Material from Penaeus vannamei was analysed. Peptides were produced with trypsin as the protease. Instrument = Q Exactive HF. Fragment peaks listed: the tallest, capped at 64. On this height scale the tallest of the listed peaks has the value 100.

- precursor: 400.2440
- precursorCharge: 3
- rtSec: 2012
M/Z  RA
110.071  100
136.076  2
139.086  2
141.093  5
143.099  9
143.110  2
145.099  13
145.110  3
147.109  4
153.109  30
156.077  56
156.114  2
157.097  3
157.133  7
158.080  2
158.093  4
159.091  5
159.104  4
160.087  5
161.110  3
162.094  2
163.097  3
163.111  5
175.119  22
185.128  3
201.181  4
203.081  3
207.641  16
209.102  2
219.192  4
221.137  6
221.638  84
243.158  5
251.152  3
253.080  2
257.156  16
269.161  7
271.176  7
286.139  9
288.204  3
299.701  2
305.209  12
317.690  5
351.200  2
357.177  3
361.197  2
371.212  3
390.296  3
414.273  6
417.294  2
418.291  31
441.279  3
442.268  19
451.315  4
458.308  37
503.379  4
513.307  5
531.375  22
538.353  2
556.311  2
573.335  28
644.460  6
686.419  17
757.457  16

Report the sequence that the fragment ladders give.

The neutral mass calculated from the precursor m/z 400.2440 and charge 3+ is 1197.710 Da.

y ions read from the C-terminal end; the starting point is water plus a proton (19.018):
y1 175.119: +156.101 = R
y2 288.204: +113.085 = L/I
y4 458.308: +170.104 = a gap (could be A + V, or G + L/I, in either order)
y5 573.335: +115.027 = D
y6 686.419: +113.084 = L/I
y7 757.457: +71.038 = A
Beyond the last y ion, up to the whole peptide (MH+): 441.26 = H with the terminal +304.21

b ladder (N-terminus first), start = proton (1.007):
b1 442.268: +441.261 = H with the terminal +304.21
b2 513.307: +71.039 = A

These steps get as far as (+304.21)-HALD[170.104 Da]LR, leaving the gaps open. L stands for leucine or isoleucine, which have the same mass.

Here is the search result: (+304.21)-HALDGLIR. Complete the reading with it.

Gap 170.104 -> GL (170.106)
Its calculated mass is 1197.714 Da, and the precursor gives 1197.710.

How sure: confident, 98%
Peaks accounted for: Imm-H at 110.071; int(AL-CO) at 157.133; y1-NH3 at 158.093; y1 at 175.119; int(AL) at 185.128; b1++ at 221.638; b2++ at 257.156; y2-NH3 at 271.176; int(LDG) at 286.139; y2 at 288.204; int(ALDG) at 357.177; b4++ at 371.212; a1 at 414.273; y4-NH3 at 441.279; b1 at 442.268; y4 at 458.308; b2 at 513.307; y5-NH3 at 556.311; y5 at 573.335; y6 at 686.419; y7 at 757.457